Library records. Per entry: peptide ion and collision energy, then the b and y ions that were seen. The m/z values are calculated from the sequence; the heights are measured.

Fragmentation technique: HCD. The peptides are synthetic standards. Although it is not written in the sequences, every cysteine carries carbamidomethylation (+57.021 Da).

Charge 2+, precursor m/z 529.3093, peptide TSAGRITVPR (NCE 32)
175.119 100 y1
189.087 19 b2
272.172 24 y2
371.240 14 y3
435.269 11 y8^2+
472.288 23 y4
585.372 30 y5
687.378 10 b7
786.447 51 b8
883.500 10 b9

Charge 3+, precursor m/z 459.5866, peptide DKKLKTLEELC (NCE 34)
179.048 100 y1
243.158 1 b4^2+
244.129 6 b2
292.133 5 y2
307.205 1 b5^2+
357.729 1 b6^2+
372.224 3 b3
414.271 3 b7^2+
478.792 7 b8^2+
485.308 5 b4
543.314 18 b9^2+
599.856 6 b10^2+
613.403 1 b5
827.535 2 b7
956.578 3 b8
1085.620 3 b9

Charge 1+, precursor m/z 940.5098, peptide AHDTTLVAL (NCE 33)
209.103 100 b2
324.130 78 b3
425.178 37 b4
526.226 49 b5
639.310 83 b6
738.378 45 b7
809.415 14 b8

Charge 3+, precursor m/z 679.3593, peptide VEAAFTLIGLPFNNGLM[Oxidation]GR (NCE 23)
229.118 9 b2
232.140 2 y2
300.155 4 b3
371.193 2 b4
379.176 1 y3
389.187 1 y7^2+
492.260 1 y4
511.248 100 y9^2+
518.261 1 b5
549.281 6 y5
567.790 4 y10^2+
596.301 10 y11^2+
619.309 4 b6
652.843 15 y12^2+
663.324 6 y6
709.385 4 y13^2+
732.393 10 b7
759.909 1 y14^2+
777.367 5 y7
845.477 7 b8
902.498 27 b9
924.436 5 y8
1015.582 8 b10
1021.488 60 y9
1191.594 7 y11

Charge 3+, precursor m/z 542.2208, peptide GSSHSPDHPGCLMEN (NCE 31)
133.061 84 y1
145.061 1 b2
262.103 9 y2
369.152 8 b4
393.144 2 y3
403.165 4 b8^2+
456.184 17 b5
480.202 8 b10^2+
560.217 91 b11^2+
616.759 100 b12^2+
668.263 16 b7
682.280 34 b13^2+
746.801 26 b14^2+
805.322 26 b8
959.397 2 b10
1119.427 2 b11
1232.511 3 b12

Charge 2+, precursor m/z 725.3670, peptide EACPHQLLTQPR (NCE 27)
272.172 33 y2
361.118 18 b3
400.230 7 y3
496.785 29 y8^2+
501.278 19 y4
545.312 100 y9^2+
595.229 9 b5
614.362 23 y5
625.327 38 y10^2+
660.846 16 y11^2+
723.288 14 b6
727.446 32 y6
836.372 8 b7
855.505 32 y7
949.456 8 b8
992.564 11 y8
1050.504 4 b9
1089.616 52 y9
1178.562 9 b10

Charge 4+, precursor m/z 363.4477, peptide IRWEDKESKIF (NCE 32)
166.086 100 y1
270.192 27 b2
279.170 15 y2
376.221 8 y6^2+
391.540 4 b9^3+
407.265 11 y3
433.735 6 y7^2+
446.566 10 y10^3+
494.297 11 y4
522.759 4 b8^2+
585.314 5 b4
586.807 15 b9^2+
623.340 9 y5
700.341 16 b5

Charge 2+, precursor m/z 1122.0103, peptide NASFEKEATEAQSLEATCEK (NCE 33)
147.113 8 y1
186.087 51 b2
273.119 19 b3
276.155 11 y2
436.186 68 y3
537.234 100 y4
549.230 36 b5
608.271 95 y5
677.325 8 b6
737.313 65 y6
806.368 72 b7
847.899 33 y15^2+
850.398 35 y7
877.405 38 b8
912.420 9 y16^2+
937.430 75 y8
985.954 9 y17^2+
1029.470 32 y18^2+
1065.488 25 y9
1107.495 18 b10
1136.525 62 y10
1178.532 18 b11
1265.568 39 y11
1306.591 12 b12
1366.615 36 y12
1437.653 44 y13
1566.695 31 y14

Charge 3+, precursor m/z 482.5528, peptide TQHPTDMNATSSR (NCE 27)
175.119 15 y1
225.619 8 y4^2+
230.114 9 b2
262.151 14 y2
340.654 13 b6^2+
349.183 82 y3
367.172 27 b3
450.231 100 y4
463.195 22 b8^2+
498.714 11 b9^2+
521.268 52 y5
565.273 7 b5
635.311 34 y6
680.300 42 b6
811.340 26 b7
925.383 19 b8
996.420 5 b9

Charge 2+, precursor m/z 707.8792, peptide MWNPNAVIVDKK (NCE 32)
147.113 19 y1
275.208 16 y2
318.127 72 b2
390.235 10 y3
432.170 17 b3
489.303 20 y4
492.298 21 y9^2+
549.319 8 y10^2+
602.387 20 y5
642.359 4 y11^2+
701.456 13 y6
772.493 10 y7
886.536 11 y8
983.588 100 y9
1097.631 41 y10
1268.646 4 b11
1283.711 4 y11